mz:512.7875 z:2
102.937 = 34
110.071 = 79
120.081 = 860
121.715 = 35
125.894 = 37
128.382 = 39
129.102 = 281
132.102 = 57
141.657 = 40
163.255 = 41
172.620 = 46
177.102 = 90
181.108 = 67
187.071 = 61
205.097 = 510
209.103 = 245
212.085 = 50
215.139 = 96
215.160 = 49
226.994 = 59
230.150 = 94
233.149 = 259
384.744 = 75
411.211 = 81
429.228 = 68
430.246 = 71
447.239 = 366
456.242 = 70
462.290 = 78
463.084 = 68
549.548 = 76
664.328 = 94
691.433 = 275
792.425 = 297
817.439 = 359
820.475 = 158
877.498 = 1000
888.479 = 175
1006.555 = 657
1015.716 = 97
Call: FGETKTKTL - 99%
PTMs: none
Molecular formula: C46H77N11O15
Error: +0.4 ppm
Backbone bonds with an ion: 7 of 8
Protein match: 5-azacytidine-induced protein 2 (AZI2, Q9H6S1)
Protein positions: 362-370
Taxon: Homo sapiens
Residues the ladder does not order: T4-K5
Assignments:
132.102: y1+
233.149: y2+
462.290: y4+
691.433: y6+
820.475: y7+
877.498: y8+
205.097: b2+
664.328: b6+
792.425: b7+
447.239: b8++
215.139: y2-H2O+
430.246: y8-H2O++
177.102: a2+
187.071: internal-GE
230.150: internal-TK
120.081: immonium F

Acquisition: The biological source of the sample is Homo sapiens. Sample details: strain: CD4.221 HLA-C*03:03 transfectant; material: B cell line cells; treatment: HIV-1 NL4-3 infection; extract: HLA class I-bound peptides (W6/32 immunoprecipitation). No protease step here; the peptides were measured undigested. The peptides were measured on Orbitrap Fusion Lumos.